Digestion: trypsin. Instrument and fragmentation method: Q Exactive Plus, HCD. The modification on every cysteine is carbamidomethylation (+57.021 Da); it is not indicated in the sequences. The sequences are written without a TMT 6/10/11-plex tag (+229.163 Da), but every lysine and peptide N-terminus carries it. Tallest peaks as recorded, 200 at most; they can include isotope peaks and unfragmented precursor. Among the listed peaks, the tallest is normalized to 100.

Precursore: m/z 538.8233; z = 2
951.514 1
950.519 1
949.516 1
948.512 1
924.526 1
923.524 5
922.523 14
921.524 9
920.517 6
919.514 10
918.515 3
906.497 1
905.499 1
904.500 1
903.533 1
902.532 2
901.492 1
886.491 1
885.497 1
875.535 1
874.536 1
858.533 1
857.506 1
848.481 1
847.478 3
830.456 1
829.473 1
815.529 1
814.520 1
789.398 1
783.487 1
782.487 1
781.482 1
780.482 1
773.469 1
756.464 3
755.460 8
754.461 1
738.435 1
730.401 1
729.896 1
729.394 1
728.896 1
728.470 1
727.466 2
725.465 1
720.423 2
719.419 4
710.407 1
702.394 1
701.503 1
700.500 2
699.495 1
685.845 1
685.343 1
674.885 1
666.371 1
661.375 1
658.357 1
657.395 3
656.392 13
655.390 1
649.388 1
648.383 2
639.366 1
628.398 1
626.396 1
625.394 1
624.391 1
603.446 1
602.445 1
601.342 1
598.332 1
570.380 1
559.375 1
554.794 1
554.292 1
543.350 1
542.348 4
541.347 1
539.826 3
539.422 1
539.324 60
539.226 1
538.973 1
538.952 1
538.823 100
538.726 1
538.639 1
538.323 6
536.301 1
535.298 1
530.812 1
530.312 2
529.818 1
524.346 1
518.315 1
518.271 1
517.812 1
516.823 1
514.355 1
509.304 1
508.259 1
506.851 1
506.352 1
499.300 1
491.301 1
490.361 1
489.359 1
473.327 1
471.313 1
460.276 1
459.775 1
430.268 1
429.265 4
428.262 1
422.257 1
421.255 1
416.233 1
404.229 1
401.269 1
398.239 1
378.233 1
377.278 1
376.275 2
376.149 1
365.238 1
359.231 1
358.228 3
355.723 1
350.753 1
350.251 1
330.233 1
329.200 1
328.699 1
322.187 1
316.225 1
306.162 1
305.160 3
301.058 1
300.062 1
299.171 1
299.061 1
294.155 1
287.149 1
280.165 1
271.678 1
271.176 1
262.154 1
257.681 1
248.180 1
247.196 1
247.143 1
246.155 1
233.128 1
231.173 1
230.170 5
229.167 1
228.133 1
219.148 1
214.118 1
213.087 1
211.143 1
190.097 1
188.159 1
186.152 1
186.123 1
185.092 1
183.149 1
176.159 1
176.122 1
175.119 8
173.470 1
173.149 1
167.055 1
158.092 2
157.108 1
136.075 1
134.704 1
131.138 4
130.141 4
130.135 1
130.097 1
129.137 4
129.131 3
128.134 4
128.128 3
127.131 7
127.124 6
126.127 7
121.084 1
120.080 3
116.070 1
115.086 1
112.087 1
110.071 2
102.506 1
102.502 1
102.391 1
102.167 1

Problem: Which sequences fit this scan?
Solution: QALNVFR
Conf.: near certain

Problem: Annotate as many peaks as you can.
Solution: 112.087 = R-NH3 immonium, 120.080 = F immonium, 121.084 = F immonium 13C, 126.127 = reporter, 127.124 = reporter, 127.131 = reporter, 128.128 = reporter, 128.134 = reporter, 129.131 = reporter, 129.137 = reporter, 130.135 = reporter, 130.141 = reporter, 131.138 = reporter, 157.108 = y1-H2O, 158.092 = y1-NH3, 175.119 = y1, 176.122 = y1 13C, 186.123 = int NV-CO, 214.118 = int NV, 219.148 = int VF-CO, 228.133 = int LN, 230.170 = whole tag, 231.173 = whole tag 13C, 247.143 = int VF, 299.171 = int ALN, 305.160 = y2-NH3, 306.162 = y2-NH3 13C, 322.187 = y2, 330.233 = a1, 358.228 = b1, 359.231 = b1 13C, 398.239 = int ALNV, 401.269 = a2, 404.229 = y3-NH3, 421.255 = y3, 422.257 = y3 13C, 429.265 = b2, 430.268 = b2 13C, 514.355 = a3, 518.271 = y4-NH3, 529.818 = parent-H2O++, 530.312 = parent-NH3++, 530.812 = parent-NH3++ 13C, 535.298 = y4, 536.301 = y4 13C, 538.823 = parent++, 542.348 = b3, 543.350 = b3 13C, 628.398 = a4, 639.366 = b4-NH3, 648.383 = y5, 649.388 = y5 13C, 656.392 = b4, 657.395 = b4 13C, 702.394 = y6-NH3, 719.419 = y6, 720.423 = y6 13C, 727.466 = a5, 728.470 = a5 13C, 738.435 = b5-NH3, 755.460 = b5, 756.464 = b5 13C, 874.536 = a6, 875.535 = a6 13C, 885.497 = b6-NH3, 902.532 = b6, 903.533 = b6 13C

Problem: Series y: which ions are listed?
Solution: y1, y2, y3, y4, y5 and y6.